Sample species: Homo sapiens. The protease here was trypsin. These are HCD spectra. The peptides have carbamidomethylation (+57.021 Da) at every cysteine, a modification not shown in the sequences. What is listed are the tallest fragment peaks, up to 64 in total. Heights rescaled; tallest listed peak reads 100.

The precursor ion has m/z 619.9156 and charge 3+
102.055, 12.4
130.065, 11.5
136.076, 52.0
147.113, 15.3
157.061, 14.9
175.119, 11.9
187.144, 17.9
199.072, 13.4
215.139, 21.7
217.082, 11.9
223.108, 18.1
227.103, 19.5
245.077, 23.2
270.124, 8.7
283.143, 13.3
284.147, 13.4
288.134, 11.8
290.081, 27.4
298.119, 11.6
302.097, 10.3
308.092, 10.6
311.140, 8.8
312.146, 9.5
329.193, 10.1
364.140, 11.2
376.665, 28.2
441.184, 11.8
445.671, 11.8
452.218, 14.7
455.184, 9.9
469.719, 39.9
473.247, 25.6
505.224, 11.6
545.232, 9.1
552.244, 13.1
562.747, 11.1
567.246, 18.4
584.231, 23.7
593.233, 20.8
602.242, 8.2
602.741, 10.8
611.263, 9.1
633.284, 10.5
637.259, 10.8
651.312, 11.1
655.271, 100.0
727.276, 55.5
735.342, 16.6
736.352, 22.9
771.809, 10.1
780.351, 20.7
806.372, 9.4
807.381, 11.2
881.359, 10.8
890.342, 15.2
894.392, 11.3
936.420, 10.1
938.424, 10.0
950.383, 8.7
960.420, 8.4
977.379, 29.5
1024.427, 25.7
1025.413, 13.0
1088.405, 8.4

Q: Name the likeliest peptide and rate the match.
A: STHEEAPESYCDSSMK (firm, 99%)

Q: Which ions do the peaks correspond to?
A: 102.06 (imm E), 136.08 (imm Y), 147.11 (y1+), 199.07 (internal ES-H2O), 217.08 (internal ES), 227.10 (internal PE), 364.14 (y6++), 376.67 (b7++), 441.18 (b8++), 445.67 (y7++), 452.22 (y4+), 455.18 (b4+), 567.25 (y5+), 584.23 (b5+), 593.23 (y10-H2O++), 602.24 (y10++), 602.74 (y10++ isotope), 637.26 (b6-H2O+), 655.27 (b6+), 727.28 (y6+), 881.36 (b8+), 890.34 (y7+), 950.38 (b9-H2O+), 977.38 (y8+), 1088.41 (y9-H2O+)

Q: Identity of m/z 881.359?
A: m/z 881.359 represents b8+, namely the first 8 residues (STHEEAPE), charge 1+.

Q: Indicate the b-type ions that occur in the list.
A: b4, b5, b6, b7 and b8.

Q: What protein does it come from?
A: Thrombospondin type-1 domain-containing protein 4 (THSD4, Q6ZMP0), residues 648 to 663.